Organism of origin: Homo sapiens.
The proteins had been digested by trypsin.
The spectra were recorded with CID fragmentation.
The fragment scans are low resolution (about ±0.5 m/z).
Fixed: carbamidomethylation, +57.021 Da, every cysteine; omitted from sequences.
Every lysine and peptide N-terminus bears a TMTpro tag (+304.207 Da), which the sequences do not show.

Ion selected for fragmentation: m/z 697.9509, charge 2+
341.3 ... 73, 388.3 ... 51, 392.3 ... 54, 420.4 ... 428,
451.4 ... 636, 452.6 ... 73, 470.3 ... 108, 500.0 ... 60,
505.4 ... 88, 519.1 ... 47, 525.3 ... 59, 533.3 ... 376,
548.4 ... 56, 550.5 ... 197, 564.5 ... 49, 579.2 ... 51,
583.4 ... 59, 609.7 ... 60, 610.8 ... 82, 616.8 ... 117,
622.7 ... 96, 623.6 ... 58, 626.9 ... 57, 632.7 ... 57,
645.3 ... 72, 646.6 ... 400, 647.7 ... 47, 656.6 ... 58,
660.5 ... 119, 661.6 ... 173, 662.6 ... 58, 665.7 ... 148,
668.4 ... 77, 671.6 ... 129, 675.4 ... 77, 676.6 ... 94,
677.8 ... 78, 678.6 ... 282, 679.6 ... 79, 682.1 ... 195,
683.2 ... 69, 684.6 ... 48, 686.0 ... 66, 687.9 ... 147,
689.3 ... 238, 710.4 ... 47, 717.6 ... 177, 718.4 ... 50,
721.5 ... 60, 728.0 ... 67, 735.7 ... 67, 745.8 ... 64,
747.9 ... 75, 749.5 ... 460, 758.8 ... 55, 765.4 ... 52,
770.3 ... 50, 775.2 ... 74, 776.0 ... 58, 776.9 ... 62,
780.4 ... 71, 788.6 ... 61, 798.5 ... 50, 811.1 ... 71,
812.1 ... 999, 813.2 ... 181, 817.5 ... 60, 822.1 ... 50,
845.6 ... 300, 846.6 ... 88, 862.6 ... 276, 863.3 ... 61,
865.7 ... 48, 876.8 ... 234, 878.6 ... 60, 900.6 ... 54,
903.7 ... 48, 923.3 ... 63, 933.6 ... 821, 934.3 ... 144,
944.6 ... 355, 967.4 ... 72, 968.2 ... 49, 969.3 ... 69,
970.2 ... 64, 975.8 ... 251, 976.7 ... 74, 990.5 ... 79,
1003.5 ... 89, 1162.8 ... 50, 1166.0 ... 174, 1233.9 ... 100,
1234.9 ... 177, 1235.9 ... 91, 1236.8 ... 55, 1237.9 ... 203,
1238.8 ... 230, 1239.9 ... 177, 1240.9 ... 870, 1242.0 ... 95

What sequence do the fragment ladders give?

The precursor ion (m/z 697.9509, charge 2+) has a neutral mass of 1393.887 Da.

y ions: C-terminus first, starting mass water plus a proton (19.018):
y1 451.4: +432.4 = K(+304.21)
y2 550.5: +99.1 = V
y3 678.6: +128.1 = Q
y4 749.5: +70.9 = A
y5 862.6: +113.1 = L/I
y6 975.8: +113.2 = L/I
MH+ minus the last y ion: 419.1 = D with the terminal +304.21

We read the b series from the N-terminus, starting from a proton (1.007):
b1 420.4: +419.4 = D with the terminal +304.21
b2 533.3: +112.9 = L/I
b3 646.6: +113.3 = L/I
b4 717.6: +71.0 = A
b5 845.6: +128.0 = Q
b6 944.6: +99.0 = V
What remains between the final b ion and the whole peptide (MH+, less water)? 432.3 = K(+304.21)

The peptide in the match is DILAQVK, at 1393.879 Da by calculation. The ladders do not distinguish L from I.

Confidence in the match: almost certain, 99%
Fragment matches: y1 451.4; y4 749.5; b1 420.4; b3 646.6; b2 533.3; b6 944.6; b5 845.6; y3 678.6; y5 862.6; y6 975.8; prec-H2O^2+ 689.3; y2 550.5; b4 717.6; y3-H2O 660.5; b5 13C 846.6; a2 505.4; y3 13C 679.6; y6 13C 976.7; y1 13C 452.6; a1 392.3; b4 13C 718.4; b3 13C 647.7